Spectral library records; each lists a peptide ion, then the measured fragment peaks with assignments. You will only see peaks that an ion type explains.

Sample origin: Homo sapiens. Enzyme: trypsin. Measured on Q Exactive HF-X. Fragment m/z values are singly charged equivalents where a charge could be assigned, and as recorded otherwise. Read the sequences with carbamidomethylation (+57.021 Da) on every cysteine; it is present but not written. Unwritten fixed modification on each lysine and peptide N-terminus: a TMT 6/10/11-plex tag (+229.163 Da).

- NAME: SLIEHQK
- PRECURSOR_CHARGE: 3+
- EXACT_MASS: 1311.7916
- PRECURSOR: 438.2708
# mass/charge | Abundance % | assignment
101.0712 | 3 | immonium Q
102.0552 | 9 | immonium E
110.0715 | 100 | immonium H
230.1710 | 86 | cleaved tag
249.0989 | 5 | EH-H2O internal
266.1269 | 4 | HQ internal
267.1096 | 4 | EH internal
289.2082 | 3 | a1
317.2032 | 25 | b1
376.2767 | 33 | y1
402.2924 | 14 | a2
412.2768 | 3 | b2-H2O
430.2874 | 48 | b2
486.3247 | 3 | y2-H2O
487.3090 | 11 | y2-NH3
504.3358 | 27 | y2
515.3767 | 7 | a3
543.3719 | 27 | b3
641.3953 | 9 | y3
644.4199 | 7 | a4
672.4150 | 25 | b4
809.4735 | 3 | b5
Chance of being right: 0.99

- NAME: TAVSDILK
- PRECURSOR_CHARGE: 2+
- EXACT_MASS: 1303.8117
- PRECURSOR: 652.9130
# mass/charge | Abundance % | assignment
230.1710 | 100 | cleaved tag
303.2239 | 3 | a1
331.2184 | 8 | b1
374.2633 | 4 | a2
376.2768 | 59 | y1
402.2562 | 11 | b2
473.3301 | 4 | a3
489.3611 | 16 | y2
501.3250 | 7 | b3
602.4456 | 7 | y3
703.3852 | 17 | b5
804.5054 | 5 | y5
816.4656 | 4 | b6
929.5530 | 5 | b7
974.6113 | 2 | y7
1304.8237 | 62 | precursor
Chance of being right: 0.99

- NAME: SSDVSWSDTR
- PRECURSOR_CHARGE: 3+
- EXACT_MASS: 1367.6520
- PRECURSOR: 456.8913
# mass/charge | Abundance % | assignment
112.0871 | 4 | immonium R-NH3
158.0928 | 7 | y1-NH3
159.0921 | 47 | immonium W
175.1194 | 19 | y1
230.1709 | 93 | cleaved tag
259.1409 | 8 | y2-NH3
276.1674 | 75 | y2
404.2358 | 5 | b2
478.2265 | 16 | y4
519.2625 | 100 | b3
618.3323 | 14 | b4
664.3072 | 10 | y5
687.3531 | 8 | b5-H2O
705.3632 | 8 | b5
751.3393 | 7 | y6
Chance of being right: 0.99

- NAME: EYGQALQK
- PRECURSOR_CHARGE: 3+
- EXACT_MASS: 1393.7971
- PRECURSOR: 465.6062
# mass/charge | Abundance % | assignment
101.0712 | 5 | immonium Q
102.0552 | 6 | immonium E
136.0760 | 15 | immonium Y
230.1709 | 100 | cleaved tag
331.2188 | 4 | a1
359.2137 | 10 | b1
376.2766 | 32 | y1
487.3079 | 11 | y2-NH3
504.3357 | 19 | y2
522.2776 | 7 | b2
579.2992 | 13 | b3
679.3633 | 8 | a4
707.3582 | 21 | b4
778.3958 | 6 | b5
Chance of being right: 0.99